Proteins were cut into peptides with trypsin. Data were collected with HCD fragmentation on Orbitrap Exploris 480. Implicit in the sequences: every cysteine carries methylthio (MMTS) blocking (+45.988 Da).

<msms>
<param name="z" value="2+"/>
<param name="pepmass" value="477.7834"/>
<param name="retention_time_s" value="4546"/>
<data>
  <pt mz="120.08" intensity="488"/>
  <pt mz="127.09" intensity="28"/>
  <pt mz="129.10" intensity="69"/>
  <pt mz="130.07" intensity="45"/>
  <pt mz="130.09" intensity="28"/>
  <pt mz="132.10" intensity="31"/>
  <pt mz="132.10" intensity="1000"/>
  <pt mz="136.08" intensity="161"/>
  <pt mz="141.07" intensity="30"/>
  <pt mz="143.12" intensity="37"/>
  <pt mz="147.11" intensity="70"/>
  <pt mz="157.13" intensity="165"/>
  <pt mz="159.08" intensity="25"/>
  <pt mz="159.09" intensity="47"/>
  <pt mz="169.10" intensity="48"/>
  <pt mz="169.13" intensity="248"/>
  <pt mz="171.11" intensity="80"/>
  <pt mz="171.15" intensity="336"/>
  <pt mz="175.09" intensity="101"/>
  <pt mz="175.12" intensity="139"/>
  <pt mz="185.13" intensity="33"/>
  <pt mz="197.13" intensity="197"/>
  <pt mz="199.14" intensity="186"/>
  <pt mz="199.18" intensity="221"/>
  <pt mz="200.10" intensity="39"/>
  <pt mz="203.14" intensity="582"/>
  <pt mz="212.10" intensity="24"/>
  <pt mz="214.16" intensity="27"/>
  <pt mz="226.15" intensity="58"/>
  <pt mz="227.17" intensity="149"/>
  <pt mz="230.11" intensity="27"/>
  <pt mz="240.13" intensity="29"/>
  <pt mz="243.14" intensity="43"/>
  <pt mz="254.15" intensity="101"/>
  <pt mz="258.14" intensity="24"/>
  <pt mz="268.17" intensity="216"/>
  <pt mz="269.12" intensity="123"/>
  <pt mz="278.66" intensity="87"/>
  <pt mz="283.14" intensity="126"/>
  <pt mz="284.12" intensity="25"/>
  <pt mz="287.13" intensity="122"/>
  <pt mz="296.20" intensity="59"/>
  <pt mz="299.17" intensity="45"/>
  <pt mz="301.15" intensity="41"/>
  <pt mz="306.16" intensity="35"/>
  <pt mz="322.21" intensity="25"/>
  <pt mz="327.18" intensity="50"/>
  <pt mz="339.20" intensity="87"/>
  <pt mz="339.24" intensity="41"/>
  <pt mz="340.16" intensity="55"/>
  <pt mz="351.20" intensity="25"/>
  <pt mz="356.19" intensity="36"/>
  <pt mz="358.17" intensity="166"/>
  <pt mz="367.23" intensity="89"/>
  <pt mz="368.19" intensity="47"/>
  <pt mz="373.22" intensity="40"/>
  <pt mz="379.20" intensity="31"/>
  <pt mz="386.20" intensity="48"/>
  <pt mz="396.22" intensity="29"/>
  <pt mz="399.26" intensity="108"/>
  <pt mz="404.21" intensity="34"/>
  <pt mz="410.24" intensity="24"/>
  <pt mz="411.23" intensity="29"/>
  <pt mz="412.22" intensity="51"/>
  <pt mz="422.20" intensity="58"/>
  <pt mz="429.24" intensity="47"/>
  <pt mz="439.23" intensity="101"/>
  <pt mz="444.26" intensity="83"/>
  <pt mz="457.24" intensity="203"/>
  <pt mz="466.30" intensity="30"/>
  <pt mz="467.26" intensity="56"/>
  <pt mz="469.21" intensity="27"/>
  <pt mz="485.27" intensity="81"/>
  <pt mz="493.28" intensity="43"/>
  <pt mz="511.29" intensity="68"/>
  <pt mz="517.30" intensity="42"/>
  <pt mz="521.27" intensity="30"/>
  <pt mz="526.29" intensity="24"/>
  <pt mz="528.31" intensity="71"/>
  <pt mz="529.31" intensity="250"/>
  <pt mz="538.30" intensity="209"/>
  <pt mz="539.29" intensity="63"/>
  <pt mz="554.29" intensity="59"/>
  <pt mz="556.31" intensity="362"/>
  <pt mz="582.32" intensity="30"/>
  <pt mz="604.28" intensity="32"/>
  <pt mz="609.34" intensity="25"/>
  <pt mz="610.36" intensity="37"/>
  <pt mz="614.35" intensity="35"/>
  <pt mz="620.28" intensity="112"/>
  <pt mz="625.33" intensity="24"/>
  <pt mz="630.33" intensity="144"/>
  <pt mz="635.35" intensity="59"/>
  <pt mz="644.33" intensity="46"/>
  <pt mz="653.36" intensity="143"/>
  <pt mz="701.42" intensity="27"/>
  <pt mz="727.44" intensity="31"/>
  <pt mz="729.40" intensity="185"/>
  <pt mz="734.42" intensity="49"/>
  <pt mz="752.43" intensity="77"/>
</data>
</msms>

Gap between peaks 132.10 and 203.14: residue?
The spacing comes out at 71.04. That corresponds to alanine (A), residue mass 71.04.

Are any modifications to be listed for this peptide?
No.

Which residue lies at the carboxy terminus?
Leucine or isoleucine [L/I].

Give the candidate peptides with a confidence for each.
VVGTQAPVAL
Reliability: 99%

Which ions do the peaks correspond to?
[(132.10, "y1"), (171.15, "a2"), (185.13, "y2-H2O"), (199.14, "b2"), (203.14, "y2"), (240.13, "VGT-H2O internal"), (258.14, "VGT internal"), (268.17, "APV internal"), (269.12, "GTQ-H2O internal"), (287.13, "GTQ internal"), (301.15, "TQA internal"), (339.20, "b4-H2O"), (358.17, "GTQA internal"), (386.20, "VGTQ internal"), (396.22, "QAPV internal"), (399.26, "y4"), (467.26, "b5-H2O"), (485.27, "b5"), (528.31, "a6"), (538.30, "b6-H2O"), (556.31, "b6"), (635.35, "b7-H2O"), (653.36, "b7"), (734.42, "b8-H2O"), (752.43, "b8")]

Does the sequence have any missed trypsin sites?
None were missed.

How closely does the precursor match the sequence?
The deviation from the calculated m/z of 477.7846 is -2.4 ppm.